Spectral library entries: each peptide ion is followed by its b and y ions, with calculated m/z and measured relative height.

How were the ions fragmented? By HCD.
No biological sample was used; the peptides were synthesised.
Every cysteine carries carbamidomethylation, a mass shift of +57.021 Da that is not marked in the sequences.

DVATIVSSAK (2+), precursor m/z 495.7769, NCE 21
147.11 7 y1
215.10 54 b2
286.14 18 b3
387.19 12 b4
388.73 7 y8²⁺
392.21 9 y4
491.28 23 y5
500.27 6 b5
604.37 19 y6
705.41 38 y7
776.45 100 y8

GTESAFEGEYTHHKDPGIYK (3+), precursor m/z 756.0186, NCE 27
159.08 21 b2
288.12 10 b3
310.18 8 y2
375.15 6 b4
446.19 11 b5
577.33 72 y5
679.85 5 y11²⁺
692.36 7 y6
744.37 19 y12²⁺
772.88 52 y13²⁺
820.46 5 y7
837.40 46 y14²⁺
845.36 8 b15²⁺
910.93 100 y15²⁺
946.45 58 y16²⁺
989.97 72 y17²⁺
1054.49 20 y18²⁺

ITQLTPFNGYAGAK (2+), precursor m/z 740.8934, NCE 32
147.11 7 y1
215.14 21 b2
218.15 3 y2
275.17 9 y3
343.20 46 b3
346.21 17 y4
456.28 10 b4
462.73 13 y9²⁺
509.27 5 y5
513.26 3 y10²⁺
557.33 6 b5
566.29 13 y6
633.83 1 y12²⁺
680.34 14 y7
827.40 7 y8
924.46 100 y9
1025.51 37 y10
1138.59 16 y11
1266.65 3 y12
1367.70 1 y13

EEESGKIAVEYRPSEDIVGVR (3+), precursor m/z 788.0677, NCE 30
175.12 10 y1
259.09 18 b2
331.21 2 y3
388.14 7 b3
475.17 1 b4
486.26 3 y9²⁺
532.19 2 b5
543.36 21 y5
564.31 3 y10²⁺
645.84 61 y11²⁺
658.39 5 y6
660.28 4 b6
710.36 20 y12²⁺
759.90 33 y13²⁺
773.37 8 b7
787.43 19 y7
795.42 100 y14²⁺
844.40 3 b8
851.96 92 y15²⁺
874.46 2 y8
910.42 7 b16²⁺
916.01 16 y16²⁺
943.47 3 b9
944.52 41 y17²⁺
971.52 17 y9
988.03 48 y18²⁺
1045.01 3 b19²⁺
1052.56 30 y19²⁺
1072.52 3 b10
1117.08 3 y20²⁺

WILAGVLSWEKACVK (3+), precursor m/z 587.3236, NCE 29
147.11 7 y1
246.18 3 y2
300.17 24 b2
303.18 1 y5²⁺
406.21 4 y3
413.25 4 b3
460.74 2 y7²⁺
477.25 3 y4
484.29 1 b4
504.25 4 y8²⁺
560.79 7 y9²⁺
605.34 4 y5
610.33 3 y10²⁺
638.84 21 y11²⁺
674.36 39 y12²⁺
730.90 100 y13²⁺
734.39 6 y6
787.44 17 y14²⁺
807.43 2 b14²⁺
920.47 5 y7
1007.50 13 y8
1120.58 11 y9
1276.67 2 y11
1347.71 2 y12

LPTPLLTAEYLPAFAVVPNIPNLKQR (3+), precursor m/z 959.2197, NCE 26
175.12 5 y1
211.14 6 b2
540.32 34 y9²⁺
589.85 10 y10²⁺
755.45 15 y6
832.49 6 y15²⁺
1079.63 100 y9
1099.60 11 b10
1121.12 10 y20²⁺
1178.70 15 y10
1212.69 37 b11
1277.77 7 y11
1282.73 9 y23²⁺
1333.26 7 y24²⁺
1380.78 9 b13

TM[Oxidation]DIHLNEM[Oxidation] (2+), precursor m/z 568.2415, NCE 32
166.05 100 y1
249.09 21 b2
295.10 17 y2
364.12 24 b3
364.18 4 b6²⁺
409.14 12 y3
421.20 7 b7²⁺
477.20 18 b4
485.72 14 b8²⁺
522.22 5 y4
614.26 29 b5
659.28 18 y5
727.34 14 b6
772.37 7 y6
841.39 18 b7
887.39 32 y7
970.43 20 b8
1034.43 6 y8

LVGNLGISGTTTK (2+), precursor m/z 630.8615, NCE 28
147.11 11 y1
213.16 71 b2
270.18 8 b3
384.22 19 b4
450.26 3 y4
496.27 4 y10²⁺
497.31 18 b5
507.28 12 y5
524.79 5 y11²⁺
554.33 4 b6
574.32 5 y12²⁺
594.31 41 y6
707.39 17 y7
764.41 99 y8
877.50 25 y9
991.54 8 y10
1048.56 100 y11
1147.63 5 y12

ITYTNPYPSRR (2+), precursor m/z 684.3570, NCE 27
175.12 94 y1
215.14 37 b2
388.21 46 y6²⁺
445.24 20 y7²⁺
495.76 19 y8²⁺
515.30 34 y4
577.29 92 y9²⁺
593.29 18 b5
627.81 37 y10²⁺
775.42 100 y6
1193.59 70 b10

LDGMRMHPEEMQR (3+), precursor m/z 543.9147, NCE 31
175.12 18 y1
229.12 6 b2
286.14 1 b3
303.18 4 y2
395.18 100 y6²⁺
421.19 9 b7²⁺
434.22 10 y3
463.71 1 y7²⁺
469.72 2 b8²⁺
563.26 28 y4
573.28 4 b5
598.76 5 b10²⁺
607.28 3 y9²⁺
672.80 2 y10²⁺
692.30 27 y5
701.31 47 y11²⁺
704.32 6 b6
728.31 3 b12²⁺
758.83 51 y12²⁺
789.36 32 y6
841.38 47 b7
938.43 1 b8